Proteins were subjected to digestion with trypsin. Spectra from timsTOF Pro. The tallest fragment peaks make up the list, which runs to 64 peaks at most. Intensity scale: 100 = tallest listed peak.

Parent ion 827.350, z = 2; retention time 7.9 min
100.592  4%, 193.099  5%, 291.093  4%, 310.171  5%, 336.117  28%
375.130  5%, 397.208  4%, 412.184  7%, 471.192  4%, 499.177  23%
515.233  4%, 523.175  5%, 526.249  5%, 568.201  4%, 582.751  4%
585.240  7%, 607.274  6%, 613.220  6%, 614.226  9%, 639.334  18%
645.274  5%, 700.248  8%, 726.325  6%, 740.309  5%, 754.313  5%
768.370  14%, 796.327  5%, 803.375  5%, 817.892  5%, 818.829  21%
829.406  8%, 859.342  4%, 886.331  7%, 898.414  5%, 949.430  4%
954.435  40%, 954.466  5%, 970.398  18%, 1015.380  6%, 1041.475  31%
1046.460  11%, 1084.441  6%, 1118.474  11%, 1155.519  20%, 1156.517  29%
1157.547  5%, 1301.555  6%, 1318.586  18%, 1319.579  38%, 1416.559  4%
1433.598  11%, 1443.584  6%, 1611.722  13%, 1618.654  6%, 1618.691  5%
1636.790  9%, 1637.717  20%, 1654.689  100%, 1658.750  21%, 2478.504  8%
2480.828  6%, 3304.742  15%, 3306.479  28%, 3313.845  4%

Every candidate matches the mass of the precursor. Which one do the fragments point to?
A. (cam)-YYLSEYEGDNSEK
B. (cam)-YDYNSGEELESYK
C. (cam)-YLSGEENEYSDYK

B, i.e. (cam)-YDYNSGEELESYK.

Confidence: 90%
Peak labels:
193.099  a1
310.171  y2
336.117  b2
397.208  y3
471.192  a3
499.177  b3
526.249  y4
613.220  b4
639.334  y5
700.248  b5
768.370  y6
818.829  precursor-NH3++
886.331  b7
954.435  y8
1015.380  b8
1041.475  y9
1155.519  y10
1301.555  y11-NH3
1318.586  y11
1416.559  y12-NH3
1433.598  y12